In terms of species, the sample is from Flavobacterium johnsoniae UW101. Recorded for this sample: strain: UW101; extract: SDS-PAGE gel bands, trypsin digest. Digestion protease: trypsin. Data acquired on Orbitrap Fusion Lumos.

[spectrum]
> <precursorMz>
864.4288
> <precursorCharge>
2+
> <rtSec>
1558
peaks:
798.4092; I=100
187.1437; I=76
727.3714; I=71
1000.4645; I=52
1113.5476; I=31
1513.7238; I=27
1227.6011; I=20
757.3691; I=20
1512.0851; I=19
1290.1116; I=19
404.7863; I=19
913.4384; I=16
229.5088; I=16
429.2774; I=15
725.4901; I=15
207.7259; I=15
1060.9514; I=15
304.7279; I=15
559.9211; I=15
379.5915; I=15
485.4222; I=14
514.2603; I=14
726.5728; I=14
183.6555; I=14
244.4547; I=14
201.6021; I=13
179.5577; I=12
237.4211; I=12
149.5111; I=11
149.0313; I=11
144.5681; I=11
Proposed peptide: TIGGTANLSDAPPRDDK
Estimated probability: 0.90
Lower-ranked matches: none found
Elemental formula: C71H118N22O28
Theoretical neutral mass: 1726.8486 Da
Mass error: -3.2 ppm
Explained intensity: 57%
Backbone bonds with an ion: 7 of 16
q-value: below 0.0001
From protein: Hypothetical lipoprotein (Fjoh_1918, A5FIL2)
Residues: 38-54
Organism: Flavobacterium johnsoniae
Precursor neutral mass: 1726.843 Da
Order taken from the database: T1-I2, G3-A6, P12-K17
Fragment ions:
ion	m/z
a2	187.1437
y6	727.3714
y15 2+	757.3691
y7	798.4092
y8	913.4384
y9	1000.4645
y10	1113.5476
y11	1227.6011
y15	1513.7238